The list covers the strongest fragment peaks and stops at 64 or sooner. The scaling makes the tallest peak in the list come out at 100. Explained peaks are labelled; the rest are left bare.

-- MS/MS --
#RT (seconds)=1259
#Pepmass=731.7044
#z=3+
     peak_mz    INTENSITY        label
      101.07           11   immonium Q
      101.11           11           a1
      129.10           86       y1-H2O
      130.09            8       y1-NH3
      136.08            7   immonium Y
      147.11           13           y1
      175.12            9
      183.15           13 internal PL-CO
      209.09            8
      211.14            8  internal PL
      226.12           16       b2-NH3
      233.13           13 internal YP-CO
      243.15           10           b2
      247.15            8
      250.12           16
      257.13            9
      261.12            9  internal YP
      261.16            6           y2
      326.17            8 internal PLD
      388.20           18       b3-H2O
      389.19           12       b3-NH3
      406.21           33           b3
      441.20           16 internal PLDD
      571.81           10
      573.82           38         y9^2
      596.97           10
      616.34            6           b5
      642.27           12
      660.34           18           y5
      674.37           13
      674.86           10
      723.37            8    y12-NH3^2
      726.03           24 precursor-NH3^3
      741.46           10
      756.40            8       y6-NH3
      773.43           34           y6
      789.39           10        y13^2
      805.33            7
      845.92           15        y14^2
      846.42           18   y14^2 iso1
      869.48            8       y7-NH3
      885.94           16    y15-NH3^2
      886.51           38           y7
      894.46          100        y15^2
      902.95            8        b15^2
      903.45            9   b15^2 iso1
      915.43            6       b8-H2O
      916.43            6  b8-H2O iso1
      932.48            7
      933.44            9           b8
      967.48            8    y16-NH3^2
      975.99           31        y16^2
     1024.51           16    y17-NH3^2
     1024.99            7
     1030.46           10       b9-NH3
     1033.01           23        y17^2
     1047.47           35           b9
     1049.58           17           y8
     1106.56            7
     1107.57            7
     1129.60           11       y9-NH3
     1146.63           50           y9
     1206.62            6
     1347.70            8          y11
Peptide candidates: {"KNYPLDDSNPYIIRDQNK": "near certain"}
Modified residues: none | Elemental formula: C96H149N27O32 | Matched intensity: 85% | Bonds covered: 15 of 17 | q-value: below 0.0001 | Source protein: 4Fe-4S dicluster domain-containing protein (GFC01_00110, A0A6N7IM53) | Position in protein: 130-147 | Observed mass: 2192.091 Da

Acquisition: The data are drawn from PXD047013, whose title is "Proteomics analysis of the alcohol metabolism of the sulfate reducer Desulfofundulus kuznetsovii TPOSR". This one is from Desulfofundulus sp. TPOSR. Sample details: strain: TPOSR (DSM 110707); genome: GCF_011393055.1; material: cells; treatment: lactate (20 mM) as electron donor; time: mid-exponential phase. Enzyme used for proteolysis: trypsin. The mass spectrometer used was Orbitrap Exploris 480, with HCD as the fragmentation method.